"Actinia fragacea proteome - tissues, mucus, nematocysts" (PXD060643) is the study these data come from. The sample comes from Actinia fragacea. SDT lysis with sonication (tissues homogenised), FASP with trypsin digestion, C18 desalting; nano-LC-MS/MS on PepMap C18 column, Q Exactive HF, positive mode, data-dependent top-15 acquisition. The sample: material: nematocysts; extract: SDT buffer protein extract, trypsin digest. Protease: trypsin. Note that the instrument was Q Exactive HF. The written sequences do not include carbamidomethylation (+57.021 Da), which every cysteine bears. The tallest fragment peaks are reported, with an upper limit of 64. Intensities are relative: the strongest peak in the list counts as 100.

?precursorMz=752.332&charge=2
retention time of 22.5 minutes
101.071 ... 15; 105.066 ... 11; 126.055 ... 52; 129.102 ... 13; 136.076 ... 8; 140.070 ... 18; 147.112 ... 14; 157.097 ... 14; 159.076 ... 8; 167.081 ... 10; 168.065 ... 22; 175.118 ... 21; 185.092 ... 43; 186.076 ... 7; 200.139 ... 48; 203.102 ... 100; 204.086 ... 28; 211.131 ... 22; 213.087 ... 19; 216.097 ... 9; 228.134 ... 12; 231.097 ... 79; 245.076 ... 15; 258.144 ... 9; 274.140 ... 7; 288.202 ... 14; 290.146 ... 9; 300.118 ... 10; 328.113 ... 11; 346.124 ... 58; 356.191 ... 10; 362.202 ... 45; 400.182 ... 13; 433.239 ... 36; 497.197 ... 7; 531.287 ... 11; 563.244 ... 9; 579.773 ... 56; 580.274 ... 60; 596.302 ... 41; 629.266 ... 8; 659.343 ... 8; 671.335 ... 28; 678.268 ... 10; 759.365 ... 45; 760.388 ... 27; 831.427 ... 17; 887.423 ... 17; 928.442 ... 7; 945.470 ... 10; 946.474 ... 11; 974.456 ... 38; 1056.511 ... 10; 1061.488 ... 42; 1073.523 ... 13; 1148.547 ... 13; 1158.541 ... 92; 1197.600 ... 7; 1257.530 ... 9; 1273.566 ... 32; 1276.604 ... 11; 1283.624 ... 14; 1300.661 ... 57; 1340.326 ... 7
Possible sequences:
#1 TEDPSSQYYASQK (confidence 99%)
Calculated mass: 1502.6525 Da; Explained intensity: 63%; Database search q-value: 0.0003; Neutral mass: 1502.649 Da
Fragment annotation:
101.071 ... 15 immonium Q; 105.066 ... 11 n/a; 126.055 ... 52 n/a; 129.102 ... 13 y1-H2O; 136.076 ... 8 immonium Y; 140.070 ... 18 n/a; 147.112 ... 14 y1; 157.097 ... 14 internal PS-CO; 159.076 ... 8 internal AS; 167.081 ... 10 internal PS-H2O; 168.065 ... 22 n/a; 175.118 ... 21 n/a; 185.092 ... 43 internal PS; 186.076 ... 7 n/a; 200.139 ... 48 n/a; 203.102 ... 100 a2; 204.086 ... 28 n/a; 211.131 ... 22 n/a; 213.087 ... 19 b2-H2O; 216.097 ... 9 internal SQ; 228.134 ... 12 n/a; 231.097 ... 79 b2; 245.076 ... 15 internal ED; 258.144 ... 9 y2-NH3; 274.140 ... 7 n/a; 288.202 ... 14 n/a; 290.146 ... 9 n/a; 300.118 ... 10 internal DPS; 328.113 ... 11 b3-H2O; 346.124 ... 58 b3; 356.191 ... 10 n/a; 362.202 ... 45 y3; 400.182 ... 13 internal PSSQ; 433.239 ... 36 y4; 497.197 ... 7 n/a; 531.287 ... 11 n/a; 563.244 ... 9 internal PSSQY; 579.773 ... 56 y10(2+); 580.274 ... 60 y10(2+) M+1; 596.302 ... 41 y5; 629.266 ... 8 n/a; 659.343 ... 8 n/a; 671.335 ... 28 n/a; 678.268 ... 10 n/a; 759.365 ... 45 y6; 760.388 ... 27 n/a; 831.427 ... 17 n/a; 887.423 ... 17 y7; 928.442 ... 7 n/a; 945.470 ... 10 n/a; 946.474 ... 11 n/a; 974.456 ... 38 y8; 1056.511 ... 10 n/a; 1061.488 ... 42 y9; 1073.523 ... 13 n/a; 1148.547 ... 13 n/a; 1158.541 ... 92 y10; 1197.600 ... 7 n/a; 1257.530 ... 9 n/a; 1273.566 ... 32 y11; 1276.604 ... 11 n/a; 1283.624 ... 14 n/a; 1300.661 ... 57 n/a; 1340.326 ... 7 n/a